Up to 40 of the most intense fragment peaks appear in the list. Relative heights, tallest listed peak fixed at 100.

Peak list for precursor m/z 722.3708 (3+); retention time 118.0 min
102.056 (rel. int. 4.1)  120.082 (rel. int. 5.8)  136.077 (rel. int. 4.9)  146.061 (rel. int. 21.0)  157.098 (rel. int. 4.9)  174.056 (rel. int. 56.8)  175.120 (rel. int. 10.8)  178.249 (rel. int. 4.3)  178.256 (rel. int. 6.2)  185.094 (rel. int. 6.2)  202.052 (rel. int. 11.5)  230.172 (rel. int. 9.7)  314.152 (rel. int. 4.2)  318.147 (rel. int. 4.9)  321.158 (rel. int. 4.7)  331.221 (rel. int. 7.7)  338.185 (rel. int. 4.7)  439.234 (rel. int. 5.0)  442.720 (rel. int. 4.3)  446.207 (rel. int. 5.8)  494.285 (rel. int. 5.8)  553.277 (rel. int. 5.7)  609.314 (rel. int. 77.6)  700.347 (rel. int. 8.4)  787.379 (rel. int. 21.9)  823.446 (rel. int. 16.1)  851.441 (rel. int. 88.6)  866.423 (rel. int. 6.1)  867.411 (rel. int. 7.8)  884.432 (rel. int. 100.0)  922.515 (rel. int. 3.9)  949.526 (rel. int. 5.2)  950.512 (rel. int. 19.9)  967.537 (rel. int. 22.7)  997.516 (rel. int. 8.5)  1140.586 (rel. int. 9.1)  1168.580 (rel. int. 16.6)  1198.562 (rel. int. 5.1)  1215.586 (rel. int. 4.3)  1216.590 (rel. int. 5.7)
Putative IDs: {"(+229.16)-TYDLEVW(+31.99)LPSFNTYR": "90%"}
Modified residues: a TMT 6/10/11-plex tag on the N-terminus and dioxidation on W7
Mass error: +10.4 ppm
Intensity explained: 79%
Source protein: Serine--tRNA ligase (serS, B8FXX3)
Position in protein: 332-346
Protein's organism: Desulfitobacterium hafniense
Assigned peaks: 102.056 E immonium; 120.082 F immonium; 136.077 Y immonium; 157.098 int. PS-CO; 175.120 y1; 185.094 int. PS; 230.172 cleaved tag; 318.147 int. VW(+31.99); 321.158 y2-NH3; 331.221 b1; 338.185 y2; 439.234 y3; 442.720 y7++; 446.207 int. PSFN; 494.285 b2; 553.277 y4; 609.314 b3; 700.347 y5; 787.379 y6; 823.446 a5; 851.441 b5; 866.423 y7-H2O; 867.411 y7-NH3; 884.432 y7; 922.515 a6; 950.512 b6; 997.516 y8; 1140.586 a7; 1168.580 b7; 1198.562 y9-NH3; 1215.586 y9; 1216.590 y9 iso1

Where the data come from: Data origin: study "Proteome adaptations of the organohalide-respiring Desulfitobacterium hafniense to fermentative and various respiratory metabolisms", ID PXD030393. Organism(s): Desulfitobacterium hafniense DCB-2. The sample: strain: DCB-2; material: cells; extract: OFF-Gel peptide fraction; fraction: 02. Proteolytic enzyme: trypsin. Acquired on Orbitrap Fusion Lumos with HCD.